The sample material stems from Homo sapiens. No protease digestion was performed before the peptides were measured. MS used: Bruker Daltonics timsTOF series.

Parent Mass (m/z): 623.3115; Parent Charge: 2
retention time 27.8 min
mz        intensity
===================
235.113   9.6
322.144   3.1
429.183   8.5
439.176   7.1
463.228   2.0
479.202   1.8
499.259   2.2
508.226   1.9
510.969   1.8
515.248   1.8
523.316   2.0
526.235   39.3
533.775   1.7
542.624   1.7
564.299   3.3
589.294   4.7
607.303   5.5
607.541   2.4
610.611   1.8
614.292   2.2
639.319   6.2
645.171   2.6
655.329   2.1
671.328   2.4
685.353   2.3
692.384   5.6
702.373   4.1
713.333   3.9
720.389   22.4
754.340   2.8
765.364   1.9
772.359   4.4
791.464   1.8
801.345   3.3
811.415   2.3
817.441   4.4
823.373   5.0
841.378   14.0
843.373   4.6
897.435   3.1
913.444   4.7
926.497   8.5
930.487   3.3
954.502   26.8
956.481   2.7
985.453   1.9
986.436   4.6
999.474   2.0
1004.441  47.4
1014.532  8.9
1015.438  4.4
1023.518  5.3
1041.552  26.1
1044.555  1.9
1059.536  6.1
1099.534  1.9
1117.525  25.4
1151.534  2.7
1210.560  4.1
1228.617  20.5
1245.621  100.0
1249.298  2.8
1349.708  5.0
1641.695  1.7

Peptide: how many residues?
10 residues long.

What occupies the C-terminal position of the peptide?
That is tryptophan (W).

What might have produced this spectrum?
KLYSDIPHSW
Est. probability: 99%

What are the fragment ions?
235.113 (internal PH), 322.144 (internal PHS), 429.183 (y3), 463.228 (internal DIPH), 508.226 (y4-18), 526.235 (y4), 589.294 (b5-18), 607.303 (b5), 639.319 (y5), 692.384 (a6), 702.373 (b6-18), 720.389 (b6), 754.340 (y6), 817.441 (b7), 823.373 (y7-18), 841.378 (y7), 926.497 (a8), 954.502 (b8), 986.436 (y8-18), 1004.441 (y8), 1023.518 (b9-18), 1117.525 (y9), 1245.621 (precursor)

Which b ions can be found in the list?
b5, b6, b7 and b8.

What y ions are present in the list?
y3, y4, y5, y6, y7, y8 and y9.